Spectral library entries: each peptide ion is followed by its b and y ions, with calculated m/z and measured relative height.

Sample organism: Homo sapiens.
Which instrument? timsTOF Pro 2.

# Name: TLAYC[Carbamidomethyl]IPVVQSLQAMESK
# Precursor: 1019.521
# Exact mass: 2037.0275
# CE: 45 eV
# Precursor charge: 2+
   mass/charge      Intensity     Annotation
--------------------------------------------
       1589.80           0.30            y14
       1429.77           0.38            y13
       1345.72           0.80            b12
       1316.69           0.11            y12
       1219.64           0.22            y11
       1021.50           1.00             y9
        893.44           0.39             y8
        806.41           0.37             y7
        722.35           0.11             b6
        609.27           0.46             b5
        565.27           0.56             y5
        494.23           0.28             y4
        449.24           0.24             b4
        363.19           0.11             y3
        286.18           0.47             b3

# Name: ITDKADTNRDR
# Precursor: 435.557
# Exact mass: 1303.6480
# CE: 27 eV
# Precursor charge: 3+
   mass/charge      Intensity     Annotation
--------------------------------------------
        847.40           0.30             y7
        776.36           0.24             y6
        644.33           0.11             b6
        596.29           0.41        y10(2+)
        545.77           0.11         y9(2+)
        488.25           1.00         y8(2+)
        424.20           0.41         y7(2+)
        331.17           0.27         y5(2+)

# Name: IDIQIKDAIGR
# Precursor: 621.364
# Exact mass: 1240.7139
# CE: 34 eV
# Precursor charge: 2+
   mass/charge      Intensity     Annotation
--------------------------------------------
        900.53           0.13             y8
        772.47           1.00             y7
        659.38           0.60             y6
        583.34           0.33             b5
        531.29           0.56             y5
        470.26           0.64             b4
        416.26           0.29             y4
        342.20           0.15             b3

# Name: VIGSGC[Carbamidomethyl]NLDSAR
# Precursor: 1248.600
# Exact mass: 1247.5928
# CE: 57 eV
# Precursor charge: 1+
   mass/charge      Intensity     Annotation
--------------------------------------------
        916.42           0.54             b9
        892.39           0.68             y8
        801.39           0.80             b8
        561.30           0.82             y5
        333.19           1.00             y3

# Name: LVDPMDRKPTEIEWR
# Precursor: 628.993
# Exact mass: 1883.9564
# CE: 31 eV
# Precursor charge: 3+
   mass/charge      Intensity     Annotation
--------------------------------------------
       1058.56           0.30             y8
        886.44           0.54        y14(2+)
        836.91           0.80        y13(2+)
        833.42           0.40             y6
        779.40           1.00        y12(2+)
        762.89           0.46        b13(2+)
        732.37           0.39             y5
        730.87           0.37        y11(2+)
        665.35           0.39        y10(2+)
        607.84           0.39         y9(2+)
        603.32           0.37             y4
        490.24           0.68             y3
        465.74           0.61         y7(2+)
        361.20           0.59             y2
        328.19           0.33             b3

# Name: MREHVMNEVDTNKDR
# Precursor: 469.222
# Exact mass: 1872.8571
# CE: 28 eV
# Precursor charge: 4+
   mass/charge      Intensity     Annotation
--------------------------------------------
       1241.54           0.14            b10
       1090.51           0.20             y9
        976.47           0.32             y8
        898.40           0.06             b7
        847.43           0.06             y7
        784.36           0.39             b6
        748.36           0.17             y6
        660.81           0.36        y11(2+)
        653.32           0.29             b5
        633.33           0.36             y5
        554.25           0.85             b4
        532.28           0.46             y4
        514.23           0.80         b8(2+)
        488.74           0.39         y8(2+)
        449.70           1.00         b7(2+)
        424.22           0.51         y7(2+)
        418.24           0.10             y3
        417.19           0.36             b3
        392.68           0.35         b6(2+)
        374.68           0.30         y6(2+)
        327.16           0.57         b5(2+)
        317.17           0.38         y5(2+)
        277.63           0.34         b4(2+)

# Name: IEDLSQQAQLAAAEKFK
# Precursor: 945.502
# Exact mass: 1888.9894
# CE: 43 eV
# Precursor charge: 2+
   mass/charge      Intensity     Annotation
--------------------------------------------
       1647.87           0.32            y15
       1532.84           0.16            y14
       1419.76           0.16            y13
       1332.73           0.35            y12
       1204.67           0.87            y11
       1197.61           0.15            b11
       1076.61           0.43            y10
       1013.49           0.40             b9
       1005.57           0.94             y9
        885.43           0.32             b8
        877.51           0.65             y8
        814.39           0.16             b7
        764.43           1.00             y7
        693.39           0.60             y6
        686.34           0.81             b6
        622.36           0.51             y5
        558.28           0.16             b5
        551.32           0.44             y4
        471.24           0.40             b4
        422.28           0.34             y3
        358.16           0.53             b3
        294.18           0.85             y2
        243.13           0.62             b2